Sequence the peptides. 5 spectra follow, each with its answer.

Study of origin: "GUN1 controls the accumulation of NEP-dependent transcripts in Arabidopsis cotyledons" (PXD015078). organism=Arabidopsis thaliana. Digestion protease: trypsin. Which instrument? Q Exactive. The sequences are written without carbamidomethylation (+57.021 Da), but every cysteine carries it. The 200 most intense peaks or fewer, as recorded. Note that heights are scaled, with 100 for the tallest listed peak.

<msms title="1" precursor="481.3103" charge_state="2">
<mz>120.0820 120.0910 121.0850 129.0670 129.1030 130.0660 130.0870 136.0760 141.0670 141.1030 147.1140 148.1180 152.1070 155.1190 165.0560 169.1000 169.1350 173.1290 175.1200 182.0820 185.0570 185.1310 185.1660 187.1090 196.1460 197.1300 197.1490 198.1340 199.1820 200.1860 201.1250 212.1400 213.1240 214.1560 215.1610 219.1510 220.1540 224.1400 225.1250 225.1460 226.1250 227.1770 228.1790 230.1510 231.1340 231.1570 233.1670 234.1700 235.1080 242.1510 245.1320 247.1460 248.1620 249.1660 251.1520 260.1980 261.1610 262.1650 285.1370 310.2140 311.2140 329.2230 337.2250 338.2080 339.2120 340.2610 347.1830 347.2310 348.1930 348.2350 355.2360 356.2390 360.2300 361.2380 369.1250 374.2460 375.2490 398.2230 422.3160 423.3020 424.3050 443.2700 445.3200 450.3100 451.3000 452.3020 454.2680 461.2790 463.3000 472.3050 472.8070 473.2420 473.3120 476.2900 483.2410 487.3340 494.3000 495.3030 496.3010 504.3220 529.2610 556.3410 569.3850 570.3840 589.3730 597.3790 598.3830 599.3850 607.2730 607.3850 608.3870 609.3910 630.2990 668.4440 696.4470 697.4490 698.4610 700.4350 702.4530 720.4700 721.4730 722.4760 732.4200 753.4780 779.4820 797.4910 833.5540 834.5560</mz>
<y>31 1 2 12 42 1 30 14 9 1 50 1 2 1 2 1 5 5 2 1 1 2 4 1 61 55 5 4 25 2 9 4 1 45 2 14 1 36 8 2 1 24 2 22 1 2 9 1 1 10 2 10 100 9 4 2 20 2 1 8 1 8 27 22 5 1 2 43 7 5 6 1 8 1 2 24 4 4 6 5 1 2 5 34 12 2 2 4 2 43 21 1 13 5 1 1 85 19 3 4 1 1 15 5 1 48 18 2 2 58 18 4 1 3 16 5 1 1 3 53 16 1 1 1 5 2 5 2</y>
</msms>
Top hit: QLLLFVTK, probability 0.99
Modified residues: none
Bonds covered: 7 of 7
What each peak is:
y2: 248.1620
y4: 494.3000
y5: 607.3850
y6: 720.4700
y1: 147.1140
b5-H2O: 597.3790
a2: 214.1560
y3: 347.2310
p-H2O++: 472.3050
y1-H2O: 129.1030
b2-H2O: 224.1400
b4-H2O: 450.3100
imm. F: 120.0820
y1-NH3: 130.0870
b3-H2O: 337.2250
int LL-CO: 199.1820
int LLF: 374.2460
int LL: 227.1770
y2-H2O: 230.1510
b3-NH3: 338.2080
p-H2O++ M+1: 472.8070
int LF: 261.1610
y4 M+1: 495.3030
y5 M+1: 608.3870
b5-H2O M+1: 598.3830
y6 M+1: 721.4730
b6-H2O: 696.4470
int FV-CO: 219.1510
int LLFV: 473.3120
int FV: 247.1460
b2: 242.1510
y2 M+1: 249.1660
int VT: 201.1250
int LF-CO: 233.1670
y3-H2O: 329.2230
b2-NH3: 225.1250
int LFV: 360.2300
int FVT: 348.1930
b3: 355.2360
y3 M+1: 348.2350
y4-H2O: 476.2900
b6-H2O M+1: 697.4490
y7: 833.5540
int VT-CO: 173.1290
b3-NH3 M+1: 339.2120
int LFVT: 461.2790
int LLF M+1: 375.2490
y5 M+2: 609.3910
y6-H2O: 702.4530
a2 M+1: 215.1610
int LF M+1: 262.1650
b2-H2O M+1: 225.1460
b5-H2O M+2: 599.3850
y2-H2O M+1: 231.1570
int LL-CO M+1: 200.1860
y7 M+1: 834.5560
imm. F M+1: 121.0850
int LL M+1: 228.1790
b7-H2O: 797.4910
y2-NH3: 231.1340
int LLL: 340.2610
y6 M+2: 722.4760
int LLLF: 487.3340
y1 M+1: 148.1180
int LF-CO M+1: 234.1700
y5-H2O: 589.3730
b3 M+1: 356.2390
int FV-CO M+1: 220.1540

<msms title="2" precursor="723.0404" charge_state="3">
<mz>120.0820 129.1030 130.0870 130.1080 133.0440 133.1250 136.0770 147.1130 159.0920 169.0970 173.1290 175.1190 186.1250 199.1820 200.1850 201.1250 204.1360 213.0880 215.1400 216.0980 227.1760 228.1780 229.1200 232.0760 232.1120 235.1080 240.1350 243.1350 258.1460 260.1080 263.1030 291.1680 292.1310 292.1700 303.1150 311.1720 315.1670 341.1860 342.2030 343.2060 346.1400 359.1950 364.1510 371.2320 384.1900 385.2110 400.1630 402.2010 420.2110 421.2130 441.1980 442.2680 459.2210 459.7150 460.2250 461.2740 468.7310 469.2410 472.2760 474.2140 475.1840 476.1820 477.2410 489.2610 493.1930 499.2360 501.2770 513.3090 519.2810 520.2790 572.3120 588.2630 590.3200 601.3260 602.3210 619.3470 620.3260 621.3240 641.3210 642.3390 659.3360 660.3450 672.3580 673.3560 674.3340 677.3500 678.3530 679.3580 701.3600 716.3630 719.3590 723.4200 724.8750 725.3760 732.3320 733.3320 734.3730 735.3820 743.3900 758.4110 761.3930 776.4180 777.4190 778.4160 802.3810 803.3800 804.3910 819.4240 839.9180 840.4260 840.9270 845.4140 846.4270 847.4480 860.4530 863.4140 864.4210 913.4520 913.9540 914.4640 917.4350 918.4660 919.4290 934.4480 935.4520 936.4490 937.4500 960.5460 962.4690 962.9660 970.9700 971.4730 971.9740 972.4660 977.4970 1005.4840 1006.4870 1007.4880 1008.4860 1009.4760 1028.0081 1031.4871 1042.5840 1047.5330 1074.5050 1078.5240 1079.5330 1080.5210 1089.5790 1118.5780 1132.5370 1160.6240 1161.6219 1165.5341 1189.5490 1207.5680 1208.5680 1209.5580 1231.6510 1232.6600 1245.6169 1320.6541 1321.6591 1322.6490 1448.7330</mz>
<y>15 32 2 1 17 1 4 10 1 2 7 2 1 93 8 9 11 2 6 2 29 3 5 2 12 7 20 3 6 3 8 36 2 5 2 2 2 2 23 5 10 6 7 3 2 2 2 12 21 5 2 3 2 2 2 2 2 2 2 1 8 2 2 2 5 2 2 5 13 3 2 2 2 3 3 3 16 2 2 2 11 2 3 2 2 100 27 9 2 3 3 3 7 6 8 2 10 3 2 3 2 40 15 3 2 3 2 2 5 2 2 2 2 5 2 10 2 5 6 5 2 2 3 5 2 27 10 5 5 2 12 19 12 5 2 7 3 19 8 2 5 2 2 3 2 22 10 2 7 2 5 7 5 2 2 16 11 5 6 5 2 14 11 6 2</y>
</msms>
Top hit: LLDFTEKLEAACVGTVESGK, probability 0.99
Modified residues: only the fixed ones
Bonds covered: 18 of 19
What each peak is:
y7: 677.3500
a2: 199.1820
y8: 776.4180
y3: 291.1680
y1-H2O: 129.1030
b2: 227.1760
y9: 936.4490
y7 M+1: 678.3530
b3: 342.2030
y11: 1078.5240
y4: 420.2110
int EK-H2O: 240.1350
y10: 1007.4880
y18++ M+1: 971.4730
imm. C(cam): 133.0440
y12: 1207.5680
y6: 620.3260
y8 M+1: 777.4190
imm. F: 120.0820
y13: 1320.6541
y5: 519.2810
y18++: 970.9700
y4-H2O: 402.2010
int CV-CO: 232.1120
y18++ M+2: 971.9740
y12 M+1: 1208.5680
y7-H2O: 659.3360
y2: 204.1360
y13 M+1: 1321.6591
int DFT-H2O: 346.1400
y1: 147.1130
y11 M+1: 1079.5330
y9 M+1: 937.4500
int TV: 201.1250
y7 M+2: 679.3580
y10 M+1: 1008.4860
a2 M+1: 200.1850
int DF: 263.1030
int DF-CO: 235.1080
int DFT: 364.1510
y14++: 724.8750
b9: 1089.5790
b10: 1160.6240
int TV-CO: 173.1290
b11: 1231.6510
int EK: 258.1460
y17++ M+1: 913.9540
int LE-CO: 215.1400
y14++ M+1: 725.3760
int TEK: 359.1950
b11 M+1: 1232.6600
int LD: 229.1200
y4 M+1: 421.2130
b3 M+1: 343.2060
b7: 847.4480
b10 M+1: 1161.6219
y16++: 839.9180
int DFTE: 493.1930
b8: 960.5460
y18-NH3++: 962.4690
y17++: 913.4520
y3 M+1: 292.1700
int CV: 260.1080
y8 M+2: 778.4160
int LE: 243.1350
int KLEA: 442.2680
y8-H2O: 758.4110
y6-H2O: 602.3210
y14-NH3++: 716.3630
y9-NH3: 919.4290
int EKL: 371.2320
b6: 719.3590
b2 M+1: 228.1780
y16++ M+1: 840.4260
y18-NH3++ M+1: 962.9660
y6 M+1: 621.3240
y9++: 468.7310
b5: 590.3200
y12-H2O: 1189.5490
y1-NH3: 130.0870
int TEKL: 472.2760
y14: 1448.7330
y16++ M+2: 840.9270
int TEK-H2O: 341.1860
int AC: 232.0760
y7-H2O M+1: 660.3450
int LEAA: 385.2110
b6-H2O: 701.3600
int AAC: 303.1150
b5-H2O: 572.3120
y2-H2O: 186.1250
y1-H2O M+1: 130.1080

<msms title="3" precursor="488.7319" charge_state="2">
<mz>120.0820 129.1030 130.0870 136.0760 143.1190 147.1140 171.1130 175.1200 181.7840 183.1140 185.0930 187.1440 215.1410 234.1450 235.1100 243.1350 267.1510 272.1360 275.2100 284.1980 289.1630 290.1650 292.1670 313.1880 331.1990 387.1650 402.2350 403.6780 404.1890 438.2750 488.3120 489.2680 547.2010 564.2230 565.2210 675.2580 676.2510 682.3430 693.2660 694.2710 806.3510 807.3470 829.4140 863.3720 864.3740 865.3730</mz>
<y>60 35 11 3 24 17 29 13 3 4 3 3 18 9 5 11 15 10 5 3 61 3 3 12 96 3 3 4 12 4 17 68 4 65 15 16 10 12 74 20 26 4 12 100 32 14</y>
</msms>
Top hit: LGLECDNR, probability 0.99
Modified residues: only the fixed ones
Bonds covered: 7 of 7
What each peak is:
y7: 863.3720
y5: 693.2660
y4: 564.2230
y2: 289.1630
y7 M+1: 864.3740
b2: 171.1130
y6: 806.3510
a2: 143.1190
y5 M+1: 694.2710
int LE-CO: 215.1410
y5-H2O: 675.2580
y4 M+1: 565.2210
y7 M+2: 865.3730
y1: 175.1200
y3: 404.1890
int LE: 243.1350
y2-NH3: 272.1360
y4-NH3: 547.2010
y6++: 403.6780
y6 M+1: 807.3470
b3: 284.1980
y3-NH3: 387.1650
y2 M+1: 290.1650

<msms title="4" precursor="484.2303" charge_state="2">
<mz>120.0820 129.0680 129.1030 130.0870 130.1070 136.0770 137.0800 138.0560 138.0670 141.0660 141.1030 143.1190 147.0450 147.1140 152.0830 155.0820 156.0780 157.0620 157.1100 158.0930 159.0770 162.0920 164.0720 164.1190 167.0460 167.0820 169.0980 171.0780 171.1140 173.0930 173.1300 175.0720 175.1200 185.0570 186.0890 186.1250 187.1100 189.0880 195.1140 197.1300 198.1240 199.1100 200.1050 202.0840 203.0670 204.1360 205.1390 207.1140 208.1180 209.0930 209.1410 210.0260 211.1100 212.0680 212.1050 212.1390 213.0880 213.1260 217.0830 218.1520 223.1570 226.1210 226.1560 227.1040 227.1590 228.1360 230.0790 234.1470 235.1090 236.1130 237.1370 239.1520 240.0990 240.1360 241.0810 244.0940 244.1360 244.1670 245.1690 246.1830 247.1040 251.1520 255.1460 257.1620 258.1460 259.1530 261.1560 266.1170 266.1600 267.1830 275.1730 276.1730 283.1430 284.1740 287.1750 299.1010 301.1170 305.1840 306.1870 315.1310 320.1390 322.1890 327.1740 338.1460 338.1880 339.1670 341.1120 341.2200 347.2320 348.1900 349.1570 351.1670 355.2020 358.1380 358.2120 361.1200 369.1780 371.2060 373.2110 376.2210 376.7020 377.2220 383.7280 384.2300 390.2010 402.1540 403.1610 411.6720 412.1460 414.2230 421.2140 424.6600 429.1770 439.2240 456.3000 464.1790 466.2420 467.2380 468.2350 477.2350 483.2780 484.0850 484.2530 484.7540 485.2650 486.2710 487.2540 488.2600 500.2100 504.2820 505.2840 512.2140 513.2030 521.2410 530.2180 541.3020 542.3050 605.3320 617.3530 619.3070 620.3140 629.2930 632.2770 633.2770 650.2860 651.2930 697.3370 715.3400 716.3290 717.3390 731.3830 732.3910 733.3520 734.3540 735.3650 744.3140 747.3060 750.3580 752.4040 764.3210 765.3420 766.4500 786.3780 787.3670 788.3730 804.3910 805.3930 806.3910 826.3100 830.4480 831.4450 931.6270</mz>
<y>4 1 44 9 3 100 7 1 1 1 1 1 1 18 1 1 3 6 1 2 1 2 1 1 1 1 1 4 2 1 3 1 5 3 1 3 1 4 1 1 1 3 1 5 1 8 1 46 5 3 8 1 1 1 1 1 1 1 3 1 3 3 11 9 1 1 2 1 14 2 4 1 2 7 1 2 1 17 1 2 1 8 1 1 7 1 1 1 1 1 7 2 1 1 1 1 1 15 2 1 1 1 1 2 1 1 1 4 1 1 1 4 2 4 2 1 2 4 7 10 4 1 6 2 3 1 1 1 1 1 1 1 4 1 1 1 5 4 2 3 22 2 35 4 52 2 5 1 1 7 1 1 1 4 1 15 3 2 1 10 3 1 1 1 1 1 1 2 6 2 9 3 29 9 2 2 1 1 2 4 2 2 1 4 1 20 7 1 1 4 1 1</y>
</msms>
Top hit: YANDQATGK, probability 0.99
Modified residues: none
Bonds covered: 8 of 8
What each peak is:
imm. Y: 136.0770
a2: 207.1140
y1-H2O: 129.1030
y7: 733.3520
y8: 804.3910
y1: 147.1140
y3: 305.1840
b2: 235.1090
y6: 619.3070
y4: 376.2210
y7 M+1: 734.3540
y1-NH3: 130.0870
y2: 204.1360
imm. Y M+1: 137.0800
y8 M+1: 805.3930
y5: 504.2820
y7-NH3: 716.3290
y5-NH3: 487.2540
a2 M+1: 208.1180
int ND-CO: 202.0840
int ANDQ: 429.1770
b7: 764.3210
y8-NH3: 787.3670
int NDQ: 358.1380
y2-H2O: 186.1250
y6 M+1: 620.3140
y1-H2O M+1: 130.1070
y3 M+1: 306.1870
y7-NH3 M+1: 717.3390
int DQ: 244.0940
y4-H2O: 358.2120
y7-H2O: 715.3400
b2 M+1: 236.1130
int AN-CO: 158.0930
int ND: 230.0790
y8 M+2: 806.3910
y5 M+1: 505.2840
int AT: 173.0930
int AND: 301.1170
y8-H2O: 786.3780
y4 M+1: 377.2220
y8-NH3 M+1: 788.3730
b7-NH3: 747.3060
y5-NH3 M+1: 488.2600
int DQA: 315.1310
b4: 464.1790
int QA: 200.1050
int TG: 159.0770
int AT-H2O: 155.0820
int TG-H2O: 141.0660
y3-H2O: 287.1750
b3: 349.1570
y2-NH3: 187.1100
int AN: 186.0890
y2 M+1: 205.1390

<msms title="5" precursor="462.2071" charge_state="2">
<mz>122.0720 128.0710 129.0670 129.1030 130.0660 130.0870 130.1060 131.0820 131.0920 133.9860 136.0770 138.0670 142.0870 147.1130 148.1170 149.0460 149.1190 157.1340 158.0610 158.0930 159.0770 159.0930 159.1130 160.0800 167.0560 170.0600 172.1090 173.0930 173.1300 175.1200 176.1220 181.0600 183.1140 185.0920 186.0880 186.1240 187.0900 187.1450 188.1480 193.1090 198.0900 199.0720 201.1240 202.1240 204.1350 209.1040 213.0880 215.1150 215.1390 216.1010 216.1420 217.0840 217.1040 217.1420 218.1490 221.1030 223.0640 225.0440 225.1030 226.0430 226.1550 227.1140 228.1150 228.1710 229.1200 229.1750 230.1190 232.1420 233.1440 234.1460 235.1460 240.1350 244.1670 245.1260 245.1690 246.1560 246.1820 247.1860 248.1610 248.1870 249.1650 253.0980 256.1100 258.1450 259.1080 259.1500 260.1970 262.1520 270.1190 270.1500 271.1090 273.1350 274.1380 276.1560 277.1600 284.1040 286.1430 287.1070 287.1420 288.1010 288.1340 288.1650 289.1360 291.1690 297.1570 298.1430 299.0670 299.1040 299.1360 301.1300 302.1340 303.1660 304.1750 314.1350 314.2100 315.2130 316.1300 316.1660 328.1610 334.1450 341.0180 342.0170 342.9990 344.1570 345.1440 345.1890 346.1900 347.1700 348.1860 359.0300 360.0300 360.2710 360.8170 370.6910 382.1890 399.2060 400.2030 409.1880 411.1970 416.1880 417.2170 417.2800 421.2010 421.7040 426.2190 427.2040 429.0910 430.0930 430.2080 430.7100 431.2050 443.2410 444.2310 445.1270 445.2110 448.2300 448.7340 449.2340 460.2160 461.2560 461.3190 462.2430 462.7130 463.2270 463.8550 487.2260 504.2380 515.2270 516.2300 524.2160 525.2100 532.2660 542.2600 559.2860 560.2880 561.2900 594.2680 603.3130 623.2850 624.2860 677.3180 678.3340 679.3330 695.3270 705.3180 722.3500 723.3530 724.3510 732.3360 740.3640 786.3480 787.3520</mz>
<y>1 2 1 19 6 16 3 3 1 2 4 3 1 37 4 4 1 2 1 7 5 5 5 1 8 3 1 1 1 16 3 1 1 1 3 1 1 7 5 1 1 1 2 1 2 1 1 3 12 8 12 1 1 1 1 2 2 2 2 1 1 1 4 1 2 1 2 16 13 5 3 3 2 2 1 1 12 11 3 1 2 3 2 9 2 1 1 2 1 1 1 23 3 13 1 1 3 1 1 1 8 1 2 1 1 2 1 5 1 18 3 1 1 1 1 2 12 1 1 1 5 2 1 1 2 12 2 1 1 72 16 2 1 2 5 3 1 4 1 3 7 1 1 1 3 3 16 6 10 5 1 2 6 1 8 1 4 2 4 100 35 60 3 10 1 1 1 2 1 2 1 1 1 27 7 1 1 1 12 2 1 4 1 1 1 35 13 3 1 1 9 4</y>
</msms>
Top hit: HYVDM[Oxidation]SR, probability 0.99
Modified residues: oxidation on M5
Bonds covered: 6 of 6
What each peak is:
y6-CH4SO: 722.3500
y5-CH4SO: 559.2860
a2: 273.1350
b2: 301.1300
y1: 175.1200
y6-CH4SO M+1: 723.3530
y3-CH4SO: 345.1890
y5: 623.2850
p-CH4SO++: 430.2080
y6: 786.3480
y5-CH4SO M+1: 560.2880
y1-NH3: 158.0930
p-CH4SO++ M+1: 430.7100
b3-H2O: 382.1890
imm. Y: 136.0770
y3: 409.1880
y4-CH4SO: 460.2160
y6 M+1: 787.3520
a2 M+1: 274.1380
y6-CH4SO M+2: 724.3510
b2 M+1: 302.1340
y1 M+1: 176.1220
y4: 524.2160
y2: 262.1520
y5 M+1: 624.2860
y3-CH4SO M+1: 346.1900
b4: 515.2270
y2-NH3: 245.1260
b3: 400.2030
y5-CH4SO M+2: 561.2900
b4 M+1: 516.2300